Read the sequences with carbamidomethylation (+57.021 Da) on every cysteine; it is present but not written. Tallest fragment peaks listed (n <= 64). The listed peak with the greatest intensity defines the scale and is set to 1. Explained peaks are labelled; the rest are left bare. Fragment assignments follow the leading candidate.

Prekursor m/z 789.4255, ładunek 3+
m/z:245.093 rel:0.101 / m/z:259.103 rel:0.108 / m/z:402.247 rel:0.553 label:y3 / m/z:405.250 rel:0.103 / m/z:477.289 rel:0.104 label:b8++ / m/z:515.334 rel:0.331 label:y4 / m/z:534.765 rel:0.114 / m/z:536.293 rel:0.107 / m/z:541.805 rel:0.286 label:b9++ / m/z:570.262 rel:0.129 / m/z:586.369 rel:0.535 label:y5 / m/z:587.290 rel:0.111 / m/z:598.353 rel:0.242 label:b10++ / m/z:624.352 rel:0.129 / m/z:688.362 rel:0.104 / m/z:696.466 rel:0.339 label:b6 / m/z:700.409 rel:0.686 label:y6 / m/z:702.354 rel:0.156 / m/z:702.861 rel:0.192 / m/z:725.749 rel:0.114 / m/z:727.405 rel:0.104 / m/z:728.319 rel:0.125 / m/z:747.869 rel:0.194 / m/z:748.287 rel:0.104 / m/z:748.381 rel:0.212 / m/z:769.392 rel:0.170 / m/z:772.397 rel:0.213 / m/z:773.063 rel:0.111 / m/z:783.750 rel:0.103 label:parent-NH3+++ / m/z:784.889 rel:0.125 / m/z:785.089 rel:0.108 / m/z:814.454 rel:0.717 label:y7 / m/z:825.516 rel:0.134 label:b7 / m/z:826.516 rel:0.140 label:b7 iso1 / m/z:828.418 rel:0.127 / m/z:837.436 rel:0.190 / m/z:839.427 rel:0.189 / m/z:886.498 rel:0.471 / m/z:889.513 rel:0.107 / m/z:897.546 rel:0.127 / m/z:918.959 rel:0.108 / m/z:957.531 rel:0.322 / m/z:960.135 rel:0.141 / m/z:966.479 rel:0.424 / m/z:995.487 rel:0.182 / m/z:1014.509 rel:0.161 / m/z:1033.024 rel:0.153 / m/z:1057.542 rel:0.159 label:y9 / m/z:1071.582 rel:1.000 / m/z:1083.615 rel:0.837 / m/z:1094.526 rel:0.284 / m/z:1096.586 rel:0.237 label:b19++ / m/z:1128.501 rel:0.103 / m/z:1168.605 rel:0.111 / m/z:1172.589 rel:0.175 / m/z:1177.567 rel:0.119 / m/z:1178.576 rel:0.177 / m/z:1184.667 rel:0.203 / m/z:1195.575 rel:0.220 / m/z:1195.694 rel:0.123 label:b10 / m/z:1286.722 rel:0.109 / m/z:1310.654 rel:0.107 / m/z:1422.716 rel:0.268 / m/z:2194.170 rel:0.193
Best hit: IVLKEIEQELNDQNNAINIR
ID confidence: 0.99
Modified residues: none; Elemental formula: C101H172N30O35; Backbone bonds with an ion: 12 of 19; Order taken from the database: I1-I6, D12-Q13, N18-I19

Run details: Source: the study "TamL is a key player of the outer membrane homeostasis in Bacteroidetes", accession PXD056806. The sample was obtained from Flavobacterium johnsoniae. Conditions of this sample: medium: CYE medium. Protein cleavage by trypsin. Note that the instrument was timsTOF Pro.